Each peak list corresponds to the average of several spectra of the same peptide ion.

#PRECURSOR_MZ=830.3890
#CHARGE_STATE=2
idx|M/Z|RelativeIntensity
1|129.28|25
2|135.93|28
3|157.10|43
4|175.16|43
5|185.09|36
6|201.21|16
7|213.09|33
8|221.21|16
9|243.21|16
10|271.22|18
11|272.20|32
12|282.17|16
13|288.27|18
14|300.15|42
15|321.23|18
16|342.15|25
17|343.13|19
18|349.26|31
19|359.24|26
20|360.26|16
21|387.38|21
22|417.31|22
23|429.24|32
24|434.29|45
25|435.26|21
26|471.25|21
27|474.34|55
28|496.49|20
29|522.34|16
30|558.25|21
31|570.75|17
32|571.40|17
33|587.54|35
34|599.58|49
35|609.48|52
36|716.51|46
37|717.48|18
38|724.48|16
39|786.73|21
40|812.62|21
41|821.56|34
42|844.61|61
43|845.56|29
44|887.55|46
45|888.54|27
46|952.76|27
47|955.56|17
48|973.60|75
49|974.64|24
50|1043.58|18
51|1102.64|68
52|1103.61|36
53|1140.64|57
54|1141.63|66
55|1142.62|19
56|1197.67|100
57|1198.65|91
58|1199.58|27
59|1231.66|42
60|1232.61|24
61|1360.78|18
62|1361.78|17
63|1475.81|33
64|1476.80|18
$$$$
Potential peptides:
#1 SPDEEEEQELSVIR, almost certain, 99%
Modifications: none | Share of listed intensity explained: 47% | Bond coverage: 12 of 13 | Residues the ladder does not order: S1-P2
Fragment assignments:
* 973.60 = y8
* 1102.64 = y9
* 844.61 = y7
* 474.34 = y4
* 716.51 = y6
* 157.10 = a2 or y1-H2O
* 175.16 = y1
* 1231.66 = y10
* 300.15 = b3
* 185.09 = b2
* 1103.61 = y9 isotope
* 587.54 = y5
* 821.56 = precursor-H2O^2+
* 1475.81 = y12
* 272.20 = a3
* 429.24 = b4
* 845.56 = y7 isotope
* 974.64 = y8 isotope
* 1232.61 = y10 isotope
* 558.25 = b5
* 387.38 = y3
* 1476.80 = y12 isotope
* 1360.78 = y11
* 717.48 = y6 isotope
* 271.22 = y2-NH3
* 288.27 = y2
* 1361.78 = y11 isotope
* 955.56 = y8-H2O
* 282.17 = b3-H2O

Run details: Source organism: Zea mays. The technique used to fragment the peptides was HCD. Fragment m/z values are accurate only to about 0.5.